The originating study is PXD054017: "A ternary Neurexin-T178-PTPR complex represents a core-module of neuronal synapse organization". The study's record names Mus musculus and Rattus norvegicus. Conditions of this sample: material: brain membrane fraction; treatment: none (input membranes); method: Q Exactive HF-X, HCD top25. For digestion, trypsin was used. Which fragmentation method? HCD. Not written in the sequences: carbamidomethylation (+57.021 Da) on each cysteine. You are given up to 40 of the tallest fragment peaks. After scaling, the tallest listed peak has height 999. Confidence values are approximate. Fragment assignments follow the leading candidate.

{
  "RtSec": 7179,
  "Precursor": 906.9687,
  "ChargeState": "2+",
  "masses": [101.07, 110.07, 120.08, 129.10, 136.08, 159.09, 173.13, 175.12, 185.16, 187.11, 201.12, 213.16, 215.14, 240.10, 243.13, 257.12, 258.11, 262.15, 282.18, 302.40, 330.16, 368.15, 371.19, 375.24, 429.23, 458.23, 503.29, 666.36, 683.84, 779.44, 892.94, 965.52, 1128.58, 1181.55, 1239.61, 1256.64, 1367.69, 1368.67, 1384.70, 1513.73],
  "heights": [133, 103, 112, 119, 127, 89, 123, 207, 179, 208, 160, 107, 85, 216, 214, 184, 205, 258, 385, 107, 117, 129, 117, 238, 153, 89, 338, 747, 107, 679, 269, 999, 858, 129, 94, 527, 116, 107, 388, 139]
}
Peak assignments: y_1 (175.12), y_2 (262.15), y_3 (375.24), y_4 (503.29), y_5 (666.36), y_6 (779.44), y_7 (965.52), y_8 (1128.58), y_9 (1256.64), y_10 (1384.70), y_11 (1513.73), b_2 (187.11), b_4 (429.23), y_9-NH3 (1239.61), y_10-H2O²⁺ (683.84), b_3-H2O (282.18), int SL-CO (173.13), int SL (201.12), int LE-CO (215.14), int EQ-H2O (240.10), int LE (243.13), int QQ (257.12), int EQ (258.11), int SLE (330.16), int LEQ (371.19), int SLEQ (458.23), immonium Q (101.07), immonium Y (136.08), immonium W (159.09)
Suggested sequence: VSLEQQYWLYQLSR (99%)
Mods: none; Elemental formula: C84H125N21O24; Error: +1.2 ppm; Bond coverage: 12 of 13; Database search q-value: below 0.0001